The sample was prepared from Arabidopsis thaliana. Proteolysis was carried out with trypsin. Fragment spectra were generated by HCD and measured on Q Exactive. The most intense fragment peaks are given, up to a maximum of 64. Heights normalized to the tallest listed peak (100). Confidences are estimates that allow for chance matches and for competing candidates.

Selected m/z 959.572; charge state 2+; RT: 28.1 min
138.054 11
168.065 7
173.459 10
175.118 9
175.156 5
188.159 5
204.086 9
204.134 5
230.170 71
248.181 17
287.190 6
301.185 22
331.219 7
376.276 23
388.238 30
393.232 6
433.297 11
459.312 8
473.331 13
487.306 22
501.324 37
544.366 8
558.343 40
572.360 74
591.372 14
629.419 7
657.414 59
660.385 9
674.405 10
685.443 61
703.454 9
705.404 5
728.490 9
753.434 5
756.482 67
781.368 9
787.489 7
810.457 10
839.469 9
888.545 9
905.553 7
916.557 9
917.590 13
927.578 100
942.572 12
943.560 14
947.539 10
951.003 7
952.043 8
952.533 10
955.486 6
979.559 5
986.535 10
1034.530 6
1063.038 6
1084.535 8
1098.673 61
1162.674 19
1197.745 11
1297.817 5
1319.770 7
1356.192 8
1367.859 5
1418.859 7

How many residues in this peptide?
A total of 15 residues.

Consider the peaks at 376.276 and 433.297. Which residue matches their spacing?
The residue mass of glycine (G) is 57.021, which matches the gap of 57.021.

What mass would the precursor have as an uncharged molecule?
M = (m/z − 1.00728) × 2 = 1917.129 Da.

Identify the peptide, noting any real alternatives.
[+229.1629]-TGVAVVPITLM[+15.9949]GTGK[+229.1629]
Probability correct: 99%

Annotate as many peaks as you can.
y1 376.276, y2 433.297, y4 591.372, y7 952.533, y9 1162.674, b1 331.219, b2 388.238, b3 487.306, b4 558.343, b5 657.414, b6 756.482, y5-CH4SO 674.405, y6-CH4SO 787.489, y9-CH4SO 1098.673, y10-CH4SO 1197.745, a3 459.312, a5 629.419, a6 728.490, precursor-CH4SO++ 927.578, whole tag 230.170

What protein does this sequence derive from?
1-acyl-sn-glycerol-3-phosphate acyltransferase LPAT1, chloroplastic (LPAT1, Q8GXU8), residues 297 to 311; it is shared, with other genes numbering 1.

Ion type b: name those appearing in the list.
b1, b2, b3, b4, b5 and b6.

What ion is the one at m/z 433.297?
The ion at m/z 433.297 is y2, corresponding to the last 2 residues (GK), charge 1+.

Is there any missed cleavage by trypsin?
Missed sites: 0.